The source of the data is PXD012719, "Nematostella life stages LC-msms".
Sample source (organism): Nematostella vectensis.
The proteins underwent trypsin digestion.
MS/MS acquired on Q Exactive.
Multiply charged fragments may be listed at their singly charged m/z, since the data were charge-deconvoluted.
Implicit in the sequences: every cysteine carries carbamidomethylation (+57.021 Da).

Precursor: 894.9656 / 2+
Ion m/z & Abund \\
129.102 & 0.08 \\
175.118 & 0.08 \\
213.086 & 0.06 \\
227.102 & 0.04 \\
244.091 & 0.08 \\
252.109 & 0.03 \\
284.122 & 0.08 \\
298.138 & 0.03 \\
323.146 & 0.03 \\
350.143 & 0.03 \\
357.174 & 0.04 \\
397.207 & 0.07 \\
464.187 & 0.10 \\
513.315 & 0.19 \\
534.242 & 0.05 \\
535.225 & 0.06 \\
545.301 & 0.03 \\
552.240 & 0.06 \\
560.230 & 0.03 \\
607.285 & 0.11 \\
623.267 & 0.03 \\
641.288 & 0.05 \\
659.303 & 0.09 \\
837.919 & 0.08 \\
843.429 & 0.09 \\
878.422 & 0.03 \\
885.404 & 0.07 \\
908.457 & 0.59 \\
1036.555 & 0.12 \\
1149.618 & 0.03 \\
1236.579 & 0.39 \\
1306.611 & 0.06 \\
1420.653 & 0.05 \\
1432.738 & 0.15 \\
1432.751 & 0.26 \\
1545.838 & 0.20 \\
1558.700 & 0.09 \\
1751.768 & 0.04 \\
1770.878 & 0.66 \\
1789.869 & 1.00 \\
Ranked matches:
1. QDLPDALKPHEIQER (0.99)
Modifications: none
Precursor error: +0.0 ppm
Explained intensity: 31%
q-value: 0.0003
Organism: Nematostella vectensis
Precursor neutral mass: 1787.917 Da
Order not shown by the fragments: Q1-D2, P4-A6, P9-E11, I12-E14
What each peak is:
175.12,y1
545.30,y4
908.46,y7
1036.56,y8
1149.62,y9
1432.75,y12
1545.84,y13
244.09,b2
357.17,b3
552.24,b5-NH3
623.27,b6-NH3
284.12,internal PDA
397.21,internal LPDA